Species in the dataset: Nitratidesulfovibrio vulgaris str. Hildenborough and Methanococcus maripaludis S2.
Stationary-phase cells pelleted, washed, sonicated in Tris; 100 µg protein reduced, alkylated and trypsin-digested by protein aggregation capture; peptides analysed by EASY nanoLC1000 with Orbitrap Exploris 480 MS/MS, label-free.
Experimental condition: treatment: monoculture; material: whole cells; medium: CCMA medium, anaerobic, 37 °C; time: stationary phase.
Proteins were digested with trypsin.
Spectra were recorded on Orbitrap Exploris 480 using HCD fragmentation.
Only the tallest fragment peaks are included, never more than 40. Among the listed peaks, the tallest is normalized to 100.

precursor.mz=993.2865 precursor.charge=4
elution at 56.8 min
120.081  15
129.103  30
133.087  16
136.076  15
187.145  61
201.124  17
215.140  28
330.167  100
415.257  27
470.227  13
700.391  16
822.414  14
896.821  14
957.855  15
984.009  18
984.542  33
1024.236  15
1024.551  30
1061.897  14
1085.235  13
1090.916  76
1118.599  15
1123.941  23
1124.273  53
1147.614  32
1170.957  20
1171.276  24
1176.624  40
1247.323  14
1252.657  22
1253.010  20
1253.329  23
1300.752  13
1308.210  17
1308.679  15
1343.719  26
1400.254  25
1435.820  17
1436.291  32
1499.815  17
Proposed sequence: TLDISAVSNAQAIADEVEKILKVSEDDDTAVKIINGGK
Posterior probability: 90%
Mods: none
Monoisotopic mass: 3969.0794 Da
Precursor error: +9.4 ppm
Bond coverage: 11 of 37
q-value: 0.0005
Protein match: Methyl-coenzyme M reductase subunit beta (mcrB, Q6LWZ9)
Residues: 73-110
Residues whose order the peaks leave open: T1-L2, N9-A10, Q11-A12, D15-K38
Peak identities: 129.103 [y1-H2O]; 187.145 [a2]; 201.124 [IS internal]; 215.140 [b2]; 330.167 [b3]; 700.391 [b7]; 822.414 [y16-NH3++]; 1061.897 [y30+++]; 1090.916 [y31+++]; 1123.941 [y32+++]; 1124.273 [y32+++ M+1]; 1147.614 [y33+++]; 1176.624 [y34+++]; 1252.657 [y36+++]; 1308.210 [y24++]; 1343.719 [y25++]; 1400.254 [y26++]; 1499.815 [y28++]